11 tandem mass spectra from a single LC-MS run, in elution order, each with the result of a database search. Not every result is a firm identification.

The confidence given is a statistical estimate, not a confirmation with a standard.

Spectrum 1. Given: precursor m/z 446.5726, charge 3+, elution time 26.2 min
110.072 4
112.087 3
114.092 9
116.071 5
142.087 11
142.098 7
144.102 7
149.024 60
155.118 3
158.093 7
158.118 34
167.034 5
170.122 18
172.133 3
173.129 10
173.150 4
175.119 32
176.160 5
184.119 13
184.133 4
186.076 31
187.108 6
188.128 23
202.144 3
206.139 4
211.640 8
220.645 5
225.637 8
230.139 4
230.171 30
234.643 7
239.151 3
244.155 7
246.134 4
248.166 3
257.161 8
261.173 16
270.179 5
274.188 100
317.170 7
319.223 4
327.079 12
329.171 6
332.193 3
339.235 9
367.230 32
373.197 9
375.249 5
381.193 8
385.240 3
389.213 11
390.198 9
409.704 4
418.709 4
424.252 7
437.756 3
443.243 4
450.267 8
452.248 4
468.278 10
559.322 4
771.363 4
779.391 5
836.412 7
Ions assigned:
  175.12 y1 +R
  274.19 y2 +V
  389.21 y3 +D
  559.32 y5 +GL
  771.36 y7 +D(-18.01)D
  367.23 b1 +(+229.16)-H
  184.12 b1(2+)
  468.28 b2 +T
  234.64 b2(2+)
  779.39 b5 +VD(-18.01)D
  390.20 b5(2+)
  836.41 b6 +G
  418.71 b6(2+)
  158.09 y1-NH3
  257.16 y2-NH3
  450.27 b2-H2O
  225.64 b2-H2O(2+)
  381.19 b5-H2O(2+)
  409.70 b6-H2O(2+)
  339.24 a1
  110.07 Imm-H
  112.09 Imm-R-NH3
  230.17 tag ion
Best match: (+229.16)-HTVD(-18.01)DGLDVR
Chance of being right: 45%
Also possible: (+229.16)-HTVDD(-18.01)GLDVR (prob. 45%)

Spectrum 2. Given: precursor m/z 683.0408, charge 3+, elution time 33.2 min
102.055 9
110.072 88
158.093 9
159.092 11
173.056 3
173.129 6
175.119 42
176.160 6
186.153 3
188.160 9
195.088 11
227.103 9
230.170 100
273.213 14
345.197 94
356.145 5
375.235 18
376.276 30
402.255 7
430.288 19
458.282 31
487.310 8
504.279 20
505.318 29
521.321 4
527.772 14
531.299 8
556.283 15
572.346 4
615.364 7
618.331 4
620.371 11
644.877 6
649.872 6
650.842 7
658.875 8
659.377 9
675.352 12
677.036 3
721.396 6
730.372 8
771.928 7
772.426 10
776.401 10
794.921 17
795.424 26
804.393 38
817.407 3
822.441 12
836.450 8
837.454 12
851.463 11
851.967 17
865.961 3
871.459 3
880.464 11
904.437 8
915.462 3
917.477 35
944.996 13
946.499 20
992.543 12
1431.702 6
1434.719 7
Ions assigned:
  175.12 y1 +R
  375.24 y3 +SI
  504.28 y4 +E
  730.37 y6 +PE
  817.41 y7 +S
  904.44 y8 +S
  794.92 y12(2+)
  851.46 y13(2+) +I
  345.20 b1 +(+229.16)-D
  458.28 b2 +I
  521.32 b5(2+) +PEK(+229.16)
  615.36 b7(2+) +TS
  658.88 b8(2+) +S
  771.93 b10(2+) +PE
  836.45 b11(2+) +E
  158.09 y1-NH3
  649.87 b8-H2O(2+)
  871.46 b12-NH3(2+)
  430.29 a2
  677.04 p-NH3(3+)
  356.15 internal PEE
  102.06 Imm-E
  230.17 tag ion
  659.38 b8(2+)+i
  772.43 b10(2+)+i
  795.42 y12(2+)+i
  851.97 y13(2+)+i
Best match: (+229.16)-DIPEK(+229.16)TSSPEESIR isolated at M+1
Chance of being right: 90%
Also possible: nothing close

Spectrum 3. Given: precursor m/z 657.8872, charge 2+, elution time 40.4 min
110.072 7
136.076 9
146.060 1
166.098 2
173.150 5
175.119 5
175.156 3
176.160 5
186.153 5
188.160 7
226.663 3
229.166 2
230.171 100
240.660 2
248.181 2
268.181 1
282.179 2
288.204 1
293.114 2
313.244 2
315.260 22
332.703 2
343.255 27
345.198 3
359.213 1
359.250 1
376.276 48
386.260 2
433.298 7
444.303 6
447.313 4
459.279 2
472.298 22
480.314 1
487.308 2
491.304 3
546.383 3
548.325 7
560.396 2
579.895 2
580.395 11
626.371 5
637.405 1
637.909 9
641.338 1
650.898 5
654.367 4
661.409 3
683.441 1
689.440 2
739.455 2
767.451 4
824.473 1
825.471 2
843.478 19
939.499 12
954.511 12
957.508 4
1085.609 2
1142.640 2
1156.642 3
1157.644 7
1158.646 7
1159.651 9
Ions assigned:
  376.28 y1 +K(+229.16)
  491.30 y2 +D
  548.33 y3 +G
  661.41 y4 +L
  843.48 y6 +E(-18.01)A
  343.26 b1 +(+229.16)-I
  472.30 b2 +E
  654.37 b4 +E(-18.01)A
  767.45 b5 +L
  824.47 b6 +G
  939.50 b7 +D
  359.25 y1-NH3
  825.47 y6-H2O
  954.51 y7-H2O
  315.26 a1
  444.30 a2
  626.37 a4
  739.46 a5
  230.17 tag ion
Best match: (+229.16)-IEE(-18.01)ALGDK(+229.16)
Chance of being right: 85%
Also possible: anything else (prob. 15%)

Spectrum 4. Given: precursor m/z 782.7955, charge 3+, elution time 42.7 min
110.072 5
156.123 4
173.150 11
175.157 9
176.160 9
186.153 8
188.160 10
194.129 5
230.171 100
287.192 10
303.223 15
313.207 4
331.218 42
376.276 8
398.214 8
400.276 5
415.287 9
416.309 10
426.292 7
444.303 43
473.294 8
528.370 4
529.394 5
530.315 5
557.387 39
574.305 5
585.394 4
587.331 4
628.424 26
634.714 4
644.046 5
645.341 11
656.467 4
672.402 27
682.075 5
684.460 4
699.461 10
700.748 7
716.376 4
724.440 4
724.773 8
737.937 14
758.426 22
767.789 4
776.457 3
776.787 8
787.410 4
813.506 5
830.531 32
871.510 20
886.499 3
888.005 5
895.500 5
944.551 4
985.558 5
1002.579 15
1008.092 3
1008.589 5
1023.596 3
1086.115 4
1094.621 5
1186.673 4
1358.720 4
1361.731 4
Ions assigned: none made
Best match: not identified

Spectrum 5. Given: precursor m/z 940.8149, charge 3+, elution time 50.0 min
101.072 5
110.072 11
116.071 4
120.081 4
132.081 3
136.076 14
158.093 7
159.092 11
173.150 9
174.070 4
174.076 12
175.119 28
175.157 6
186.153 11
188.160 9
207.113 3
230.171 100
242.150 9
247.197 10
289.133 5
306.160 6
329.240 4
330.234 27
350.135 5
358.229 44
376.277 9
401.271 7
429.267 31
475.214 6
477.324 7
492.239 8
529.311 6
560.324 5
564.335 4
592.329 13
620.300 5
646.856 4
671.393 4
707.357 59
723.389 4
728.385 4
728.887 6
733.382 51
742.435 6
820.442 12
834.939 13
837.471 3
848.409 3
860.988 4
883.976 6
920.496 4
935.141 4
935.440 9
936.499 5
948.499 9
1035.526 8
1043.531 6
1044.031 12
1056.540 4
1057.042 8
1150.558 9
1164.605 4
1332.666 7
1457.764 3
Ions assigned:
  175.12 y1 +R
  306.16 y2 +M
  492.24 y3 +W
  620.30 y4 +Q
  733.38 y5 +L
  848.41 y6 +D
  935.44 y7 +S
  646.86 y8(2+) +K(+229.16)
  728.39 y9(2+) +Y
  834.94 y11(2+) +NV
  1056.54 y15(2+)
  358.23 b1 +(+229.16)-Q
  429.27 b2 +A
  592.33 b3 +Y
  707.36 b4 +D
  820.44 b5 +L
  948.50 b6 +Q
  1035.53 b7 +S
  1150.56 b8 +D
  1043.53 b14(2+)
  158.09 y1-NH3
  289.13 y2-NH3
  475.21 y3-NH3
  330.23 a1
  401.27 a2
  564.34 a3
  242.15 internal LQ
  350.14 internal AYD
  560.32 internal K(+229.16)SD
  723.39 internal YK(+229.16)SD
  101.07 Imm-Q
  136.08 Imm-Y
  159.09 Imm-W
  230.17 tag ion
  728.89 y9(2+)+i
  1044.03 b14(2+)+i
  1057.04 y15(2+)+i
Best match: (+229.16)-QAYDLQSDNVYK(+229.16)SDLQWMR isolated at M+2
Chance of being right: 99%
Also possible: nothing close

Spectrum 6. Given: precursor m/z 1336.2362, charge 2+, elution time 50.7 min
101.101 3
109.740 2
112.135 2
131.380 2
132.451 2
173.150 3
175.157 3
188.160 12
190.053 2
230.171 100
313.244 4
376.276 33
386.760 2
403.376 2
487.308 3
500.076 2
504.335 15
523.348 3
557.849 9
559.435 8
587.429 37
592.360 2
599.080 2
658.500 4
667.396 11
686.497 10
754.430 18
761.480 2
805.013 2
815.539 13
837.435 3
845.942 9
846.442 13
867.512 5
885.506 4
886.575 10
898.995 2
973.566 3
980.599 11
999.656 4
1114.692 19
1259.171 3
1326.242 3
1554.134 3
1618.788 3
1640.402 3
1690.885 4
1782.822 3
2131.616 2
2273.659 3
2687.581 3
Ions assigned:
  376.28 y1 +K(+229.16)
  504.34 y2 +Q
  667.40 y3 +Y
  754.43 y4 +S
  867.51 y5 +L
  980.60 y6 +L
  587.43 b1 +(+229.16)-K(+229.16)
  686.50 b2 +V
  815.54 b3 +E
  886.58 b4 +A
  999.66 b5 +L
  1114.69 b6 +D
  1690.89 b11
  845.94 b11(2+)
  487.31 y2-NH3
  837.44 b11-NH3(2+)
  559.44 a1
  658.50 a2
  230.17 tag ion
  846.44 b11(2+)+i
Best match: (+229.16)-K(+229.16)VEALDEAC(+57.02)TDLLSYQK(+229.16) isolated at M+1
Chance of being right: 99%
Also possible: nothing close

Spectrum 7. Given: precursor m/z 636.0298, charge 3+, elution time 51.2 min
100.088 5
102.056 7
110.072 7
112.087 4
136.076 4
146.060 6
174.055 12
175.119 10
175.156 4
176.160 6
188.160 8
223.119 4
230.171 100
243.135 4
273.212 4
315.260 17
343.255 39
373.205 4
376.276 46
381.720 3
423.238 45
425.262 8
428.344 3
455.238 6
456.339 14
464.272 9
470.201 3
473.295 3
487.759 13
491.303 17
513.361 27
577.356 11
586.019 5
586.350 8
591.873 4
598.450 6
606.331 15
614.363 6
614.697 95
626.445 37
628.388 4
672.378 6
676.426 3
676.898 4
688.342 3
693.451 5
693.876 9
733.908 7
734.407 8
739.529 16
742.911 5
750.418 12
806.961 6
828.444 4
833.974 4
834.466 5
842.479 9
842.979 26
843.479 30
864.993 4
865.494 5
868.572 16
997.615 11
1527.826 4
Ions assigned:
  376.28 y1 +K(+229.16)
  491.30 y2 +D
  606.33 y3 +D
  381.72 y4(2+) +R
  455.24 y5(2+) +M(+15.99)
  343.26 b1 +(+229.16)-L
  456.34 b2 +L
  513.36 b3 +G
  626.45 b4 +L
  739.53 b5 +L
  868.57 b6 +E
  997.62 b7 +E
  473.30 y2-H2O
  373.21 y4-NH3(2+)
  423.24 y5-CH4SO(2+)
  315.26 a1
  428.34 a2
  598.45 a4
  614.70 p-CH4SO(3+)
  102.06 Imm-E
  112.09 Imm-R-NH3
  230.17 tag ion
Best match: (+229.16)-LLGLLEEM(+15.99)RDDK(+229.16)
Chance of being right: 99%
Also possible: nothing close

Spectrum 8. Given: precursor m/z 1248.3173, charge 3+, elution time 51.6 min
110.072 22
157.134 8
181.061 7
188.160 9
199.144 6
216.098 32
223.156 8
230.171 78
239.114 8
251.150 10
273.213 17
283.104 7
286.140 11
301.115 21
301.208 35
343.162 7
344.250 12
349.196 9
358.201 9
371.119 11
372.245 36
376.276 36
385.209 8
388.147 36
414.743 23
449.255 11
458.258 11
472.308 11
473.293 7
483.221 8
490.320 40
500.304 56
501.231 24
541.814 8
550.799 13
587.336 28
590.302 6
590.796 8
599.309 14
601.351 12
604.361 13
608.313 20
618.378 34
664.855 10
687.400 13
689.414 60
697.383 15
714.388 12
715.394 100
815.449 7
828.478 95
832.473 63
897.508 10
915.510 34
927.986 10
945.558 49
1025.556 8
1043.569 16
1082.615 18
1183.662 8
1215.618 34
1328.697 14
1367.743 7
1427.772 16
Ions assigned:
  376.28 y1 +K(+229.16)
  490.32 y2 +N
  618.38 y3 +Q
  689.41 y4 +A
  832.47 y5 +E(+14.02)
  945.56 y6 +L
  1082.62 y7 +H
  541.81 y7(2+)
  1183.66 y8 +T
  301.21 b1 +(+229.16)-A
  372.25 b2 +A
  500.30 b3 +Q
  587.34 b4 +S
  715.39 b5 +Q
  828.48 b6 +L
  915.51 b7 +S
  1043.57 b8 +Q
  1215.62 b10 +GD
  1328.70 b11 +L
  1427.77 b12 +V
  473.29 y2-NH3
  601.35 y3-NH3
  815.45 y5-NH3
  1367.74 y10-CH4SO
  697.38 b5-H2O
  897.51 b7-H2O
  1025.56 b8-H2O
  273.21 a1
  344.25 a2
  472.31 a3
  687.40 a5
  199.14 internal VV
  216.10 internal QS
  223.16 internal HL-CO
  239.11 internal TH
  251.15 internal HL
  286.14 internal GDL
  301.12 internal QGD
  343.16 internal E(+14.02)AQ
  385.21 internal GDLV
  388.15 internal SQGD
  110.07 Imm-H
  230.17 tag ion
Best match: (+229.16)-AAQSQLSQGDLVVAIDGVNTDTM(+15.99)THLE(+14.02)AQNK(+229.16)
Chance of being right: 90%
Also possible: nothing close

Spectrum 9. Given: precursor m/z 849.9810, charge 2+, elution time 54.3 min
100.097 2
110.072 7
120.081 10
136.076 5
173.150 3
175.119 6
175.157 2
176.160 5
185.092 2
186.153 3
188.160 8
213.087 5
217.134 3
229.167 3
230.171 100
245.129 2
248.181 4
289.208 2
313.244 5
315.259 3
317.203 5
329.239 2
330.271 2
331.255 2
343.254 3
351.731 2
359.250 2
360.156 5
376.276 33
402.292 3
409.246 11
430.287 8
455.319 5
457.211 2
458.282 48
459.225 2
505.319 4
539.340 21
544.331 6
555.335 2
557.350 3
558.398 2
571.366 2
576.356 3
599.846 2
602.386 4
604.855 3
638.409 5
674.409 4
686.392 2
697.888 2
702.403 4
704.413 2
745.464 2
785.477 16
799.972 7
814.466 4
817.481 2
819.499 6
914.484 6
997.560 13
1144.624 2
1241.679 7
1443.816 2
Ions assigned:
  376.28 y1 +K(+229.16)
  539.34 y2 +Y
  638.41 y3 +V
  785.48 y4 +F
  997.56 y6 +PD
  1144.62 y7 +F
  1241.68 y8 +P
  458.28 b1 +(+229.16)-K(+100.02)
  555.34 b2 +P
  702.40 b3 +F
  914.48 b5 +PD
  359.25 y1-NH3
  430.29 a1
  674.41 a3
  185.09 internal PD-CO
  213.09 internal PD
  217.13 internal PF-CO
  245.13 internal PF
  360.16 internal FPD
  457.21 internal PFPD
  459.23 internal PDFV
  120.08 Imm-F
  136.08 Imm-Y
  230.17 tag ion
Best match: (+229.16)-K(+100.02)PFPDFVYK(+229.16)
Chance of being right: 90%
Also possible: nothing close

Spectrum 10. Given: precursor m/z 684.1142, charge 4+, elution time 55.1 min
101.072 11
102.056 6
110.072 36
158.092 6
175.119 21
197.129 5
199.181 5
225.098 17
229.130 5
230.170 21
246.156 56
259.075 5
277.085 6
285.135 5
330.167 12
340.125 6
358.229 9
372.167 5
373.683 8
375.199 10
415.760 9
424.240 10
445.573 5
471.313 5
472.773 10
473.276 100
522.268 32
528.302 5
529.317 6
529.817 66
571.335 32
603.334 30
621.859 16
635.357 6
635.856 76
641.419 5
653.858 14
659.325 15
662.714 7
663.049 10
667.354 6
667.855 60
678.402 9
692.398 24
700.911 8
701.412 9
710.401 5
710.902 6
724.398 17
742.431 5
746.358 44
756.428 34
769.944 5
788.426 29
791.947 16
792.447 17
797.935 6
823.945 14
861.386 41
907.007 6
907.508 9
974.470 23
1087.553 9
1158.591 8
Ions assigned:
  175.12 y1 +R
  246.16 y2 +A
  375.20 y3 +E
  522.27 y4 +F
  659.33 y5 +H
  330.17 y5(2+)
  746.36 y6 +S
  373.68 y6(2+)
  861.39 y7 +D
  974.47 y8 +I
  1087.55 y9 +L
  1158.59 y10 +A
  358.23 b1 +(+229.16)-Q
  415.76 b3(2+) +N(+0.98)K(+229.16)
  473.28 b4(2+) +D
  529.82 b5(2+) +L
  603.33 b6(2+) +M(+15.99)
  667.86 b7(2+) +E
  724.40 b8(2+) +L
  788.43 b9(2+) +Q
  823.95 b10(2+) +A
  158.09 y1-NH3
  229.13 y2-NH3
  225.10 internal SH
  259.08 internal M(+15.99)E-H2O
  277.09 internal M(+15.99)E
  285.14 internal HF
  340.13 internal DSH
  372.17 internal SHF
  101.07 Imm-Q
  102.06 Imm-E
  110.07 Imm-H
  230.17 tag ion
Best match: (+229.16)-QN(+0.98)K(+229.16)DLM(+15.99)ELQALIDSHFEAR
Chance of being right: 95%
Also possible: nothing close

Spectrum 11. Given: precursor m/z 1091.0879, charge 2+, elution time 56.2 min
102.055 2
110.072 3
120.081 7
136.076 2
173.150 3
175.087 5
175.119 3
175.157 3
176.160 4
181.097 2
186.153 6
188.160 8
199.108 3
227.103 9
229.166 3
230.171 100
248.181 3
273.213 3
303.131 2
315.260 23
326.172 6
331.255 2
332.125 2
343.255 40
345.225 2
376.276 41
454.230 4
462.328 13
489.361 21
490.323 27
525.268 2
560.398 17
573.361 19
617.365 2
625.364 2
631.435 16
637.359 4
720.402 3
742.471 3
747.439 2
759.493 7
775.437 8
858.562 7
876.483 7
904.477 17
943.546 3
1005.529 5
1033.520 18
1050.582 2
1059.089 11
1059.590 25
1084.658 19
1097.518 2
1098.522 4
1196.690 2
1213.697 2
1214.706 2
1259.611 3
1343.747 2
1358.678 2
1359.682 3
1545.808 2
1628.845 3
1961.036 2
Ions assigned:
  376.28 y1 +K(+229.16)
  489.36 y2 +L
  560.40 y3 +A
  631.44 y4 +A
  759.49 y5 +Q
  858.56 y6 +V
  1084.66 y8 +PE
  1213.70 y9 +E
  343.26 b1 +(+229.16)-L
  490.32 b2 +F
  637.36 b3 +M(+15.99)
  1097.52 b6 +W(+15.99)EE
  742.47 y5-NH3
  573.36 b3-CH4SO
  775.44 b4-CH4SO
  904.48 b5-CH4SO
  1033.52 b6-CH4SO
  1259.61 b8-CH4SO
  1358.68 b9-CH4SO
  315.26 a1
  462.33 a2
  1059.09 p-CH4SO(2+)
  199.11 internal EP-CO
  227.10 internal EP
  326.17 internal PEV
  332.13 internal W(+15.99)E
  454.23 internal PEVQ
  525.27 internal PEVQA
  102.06 Imm-E
  120.08 Imm-F
  230.17 tag ion
  1059.59 p-CH4SO(2+)+i
  1214.71 y9+i
  1359.68 b9-CH4SO+i
Best match: (+229.16)-LFM(+15.99)W(+15.99)EEPEVQAALK(+229.16)
Chance of being right: 75%
Also possible: anything else (prob. 25%)

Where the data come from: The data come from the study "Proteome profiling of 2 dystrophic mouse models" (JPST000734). Taxon: Mus musculus. Sample conditions: strain: C57BL/6 background; material: tibialis anterior muscle; health: mixed: healthy and Duchenne muscular dystrophy models; time: 16 weeks of age; multiplexed genotypes: wild type, mdx, mdx52 (3 mice each); fraction: IEF fraction 39. Digested with trypsin. Instrument and fragmentation method: Q Exactive, HCD.